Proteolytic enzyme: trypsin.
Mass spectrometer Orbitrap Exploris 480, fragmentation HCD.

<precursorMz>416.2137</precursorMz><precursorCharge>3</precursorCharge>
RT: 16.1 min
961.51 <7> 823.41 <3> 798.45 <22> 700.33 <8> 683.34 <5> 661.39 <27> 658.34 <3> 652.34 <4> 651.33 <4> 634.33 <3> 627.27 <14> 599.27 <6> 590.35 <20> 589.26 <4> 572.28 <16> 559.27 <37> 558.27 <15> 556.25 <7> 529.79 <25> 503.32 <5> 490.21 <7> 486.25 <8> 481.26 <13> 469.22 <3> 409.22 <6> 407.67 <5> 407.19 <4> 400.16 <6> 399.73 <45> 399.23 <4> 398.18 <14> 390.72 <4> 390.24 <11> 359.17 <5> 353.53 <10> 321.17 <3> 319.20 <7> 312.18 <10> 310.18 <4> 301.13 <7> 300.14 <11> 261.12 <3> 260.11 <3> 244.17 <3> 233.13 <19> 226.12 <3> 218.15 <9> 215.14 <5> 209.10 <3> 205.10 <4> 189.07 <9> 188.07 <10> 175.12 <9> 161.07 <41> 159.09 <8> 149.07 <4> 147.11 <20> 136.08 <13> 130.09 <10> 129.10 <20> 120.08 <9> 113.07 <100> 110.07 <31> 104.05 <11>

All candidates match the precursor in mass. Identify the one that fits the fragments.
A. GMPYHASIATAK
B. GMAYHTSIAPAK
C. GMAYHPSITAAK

A - GMPYHASIATAK.

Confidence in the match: high, 99%
Annotation:
104.05 immonium M
110.07 immonium H
129.10 y1-H2O
130.09 y1-NH3
136.08 immonium Y
147.11 y1
161.07 a2
189.07 b2
209.10 HA internal
218.15 y2
233.13 PY-CO internal
261.12 PY internal
301.13 YH internal
319.20 y3
353.53 y10+++
390.24 y4
390.72 y8-H2O++
398.18 PYH internal
399.73 y8++
409.22 HASI internal
469.22 PYHA internal
481.26 y9++
503.32 y5
529.79 y10++
556.25 PYHAS internal
590.35 y6
661.39 y7
798.45 y8
961.51 y9